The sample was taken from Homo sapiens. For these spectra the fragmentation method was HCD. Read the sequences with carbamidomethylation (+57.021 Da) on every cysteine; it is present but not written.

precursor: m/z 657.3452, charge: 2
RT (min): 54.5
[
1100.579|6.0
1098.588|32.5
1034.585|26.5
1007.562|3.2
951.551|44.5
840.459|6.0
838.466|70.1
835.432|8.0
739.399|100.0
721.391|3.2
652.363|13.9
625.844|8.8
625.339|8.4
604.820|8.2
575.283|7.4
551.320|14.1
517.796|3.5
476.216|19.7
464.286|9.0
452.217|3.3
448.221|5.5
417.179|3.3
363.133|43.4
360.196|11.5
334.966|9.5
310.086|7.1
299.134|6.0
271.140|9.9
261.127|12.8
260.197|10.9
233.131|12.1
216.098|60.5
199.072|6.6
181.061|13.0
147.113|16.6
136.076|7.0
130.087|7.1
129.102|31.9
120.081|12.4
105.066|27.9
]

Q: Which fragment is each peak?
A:
147.113,y1+
260.197,y2+
464.286,y4+
551.320,y5+
652.363,y6+
739.399,y7+
838.466,y8+
951.551,y9+
1098.588,y10+
216.098,b2+
363.133,b3+
476.216,b4+
575.283,b5+
129.102,y1-H2O+
130.087,y1-NH3+
721.391,y7-H2O+
1034.585,y10-CH4SO+
604.820,y11-H2O++
199.072,b2-NH3+
299.134,b3-CH4SO+
448.221,a4+
625.339,p-CH4SO++
233.131,M(+15.99)L-CO internal
261.127,M(+15.99)L internal
360.196,M(+15.99)LV internal
120.081,imm. F
625.844,p-CH4SO++ 13C

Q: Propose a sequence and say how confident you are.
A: SQM(+15.99)LVSTSGFLK
Conf.: almost certain
Competing matches: none

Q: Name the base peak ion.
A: Peak at m/z 739.399, assigned y7+: the last 7 residues (STSGFLK), charge 1+.

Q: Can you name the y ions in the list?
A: y1, y2, y4, y5, y6, y7, y8, y9 and y10.